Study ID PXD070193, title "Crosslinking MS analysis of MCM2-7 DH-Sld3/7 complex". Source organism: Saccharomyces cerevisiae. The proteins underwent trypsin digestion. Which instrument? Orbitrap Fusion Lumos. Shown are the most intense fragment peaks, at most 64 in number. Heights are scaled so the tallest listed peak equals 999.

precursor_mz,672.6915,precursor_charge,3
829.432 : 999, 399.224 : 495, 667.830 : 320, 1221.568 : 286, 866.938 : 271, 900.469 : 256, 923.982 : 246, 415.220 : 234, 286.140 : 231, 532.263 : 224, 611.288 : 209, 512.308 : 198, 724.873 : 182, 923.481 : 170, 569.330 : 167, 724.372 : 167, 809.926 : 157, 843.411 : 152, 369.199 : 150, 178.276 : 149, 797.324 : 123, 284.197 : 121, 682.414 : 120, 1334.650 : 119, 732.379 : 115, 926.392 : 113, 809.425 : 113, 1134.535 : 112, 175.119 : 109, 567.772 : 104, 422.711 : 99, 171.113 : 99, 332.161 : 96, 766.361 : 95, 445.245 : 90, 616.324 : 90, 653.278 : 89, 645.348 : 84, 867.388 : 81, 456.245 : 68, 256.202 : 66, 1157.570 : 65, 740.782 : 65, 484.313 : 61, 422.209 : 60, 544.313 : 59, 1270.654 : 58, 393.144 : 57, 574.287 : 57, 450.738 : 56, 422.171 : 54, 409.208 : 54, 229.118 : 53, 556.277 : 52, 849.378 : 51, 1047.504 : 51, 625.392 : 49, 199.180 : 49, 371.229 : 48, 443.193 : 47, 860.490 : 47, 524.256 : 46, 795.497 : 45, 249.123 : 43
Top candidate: GIIDK(ac)IISSM(ox)APSIYGHR - 90%
Molecular formula: C89H146N24O27S
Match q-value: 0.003
Observed mass: 2015.053 Da
What each peak is: y1 at 175.119; y3 at 369.199; y4 at 532.263; y5 at 645.348; y6 at 732.379; y7 at 829.432; y7++ at 415.220; y8 at 900.469; y8++ at 450.738; y9 at 1047.504; y9++ at 524.256; y10 at 1134.535; y10++ at 567.772; y11 at 1221.568; y11++ at 611.288; y12 at 1334.650; y12++ at 667.830; y13++ at 724.372; y14++ at 809.425; y15++ at 866.938; y16++ at 923.481; b2 at 171.113; b3 at 284.197; b4 at 399.224; b5 at 569.330; b6 at 682.414; b7 at 795.497; y11-CH4SO at 1157.570; y12-CH4SO at 1270.654; a3 at 256.202; a4 at 371.229; internal ID at 229.118; internal DK(ac) at 286.140; internal SSM(ox)A at 393.144; internal K(ac)IIS at 484.313; internal IIDK(ac) at 512.308; y13++ M+1 at 724.873; y14++ M+1 at 809.926; y16++ M+1 at 923.982